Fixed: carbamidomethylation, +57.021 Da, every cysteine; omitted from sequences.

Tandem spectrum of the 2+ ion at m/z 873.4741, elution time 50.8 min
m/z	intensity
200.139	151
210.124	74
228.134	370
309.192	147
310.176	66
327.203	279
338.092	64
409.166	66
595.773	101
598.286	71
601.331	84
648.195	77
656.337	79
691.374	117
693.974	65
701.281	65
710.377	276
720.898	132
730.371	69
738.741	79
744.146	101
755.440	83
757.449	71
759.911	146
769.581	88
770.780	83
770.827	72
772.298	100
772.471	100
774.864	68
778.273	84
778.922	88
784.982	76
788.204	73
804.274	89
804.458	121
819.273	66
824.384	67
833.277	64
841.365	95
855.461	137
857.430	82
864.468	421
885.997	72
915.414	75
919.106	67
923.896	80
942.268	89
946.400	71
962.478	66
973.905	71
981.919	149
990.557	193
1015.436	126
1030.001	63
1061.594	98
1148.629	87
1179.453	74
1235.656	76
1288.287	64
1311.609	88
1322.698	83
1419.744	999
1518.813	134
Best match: QVVPSSSASVLGTSLTGR (0.99)
Molecular formula: C73H128N22O27
Error: +1.0 ppm
Bonds covered: 9 of 17
Taxon: Toxoplasma gondii
Fragment matches: {"y(7)": 691.374, "y(8)": 804.458, "y(10)": 990.557, "y(11)": 1061.594, "y(12)": 1148.629, "y(13)": 1235.656, "y(14)": 1322.698, "y(15)": 1419.744, "y(15)++": 710.377, "y(16)": 1518.813, "y(16)++": 759.911, "b(2)": 228.134, "b(3)": 327.203, "b(2)-H2O": 210.124, "b(3)-H2O": 309.192, "b(3)-NH3": 310.176, "a(2)": 200.139, "prec-H2O++": 864.468}

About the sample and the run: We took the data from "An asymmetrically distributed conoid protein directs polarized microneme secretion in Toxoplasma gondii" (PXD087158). The sample material stems from Toxoplasma gondii ME49. Proximity-labelling proteomics in Toxoplasma gondii to map protein neighbourhoods of the inner conoid. CF5-TurboID samples were compared with cytosolic TurboID controls, and N- and C-terminal ICAT TurboID fusions were compared with matching controls, with two to three biological replicates each. The sample: extract: streptavidin enrichment of biotinylated proteins, in-gel tryptic digest. Enzyme used for proteolysis: trypsin.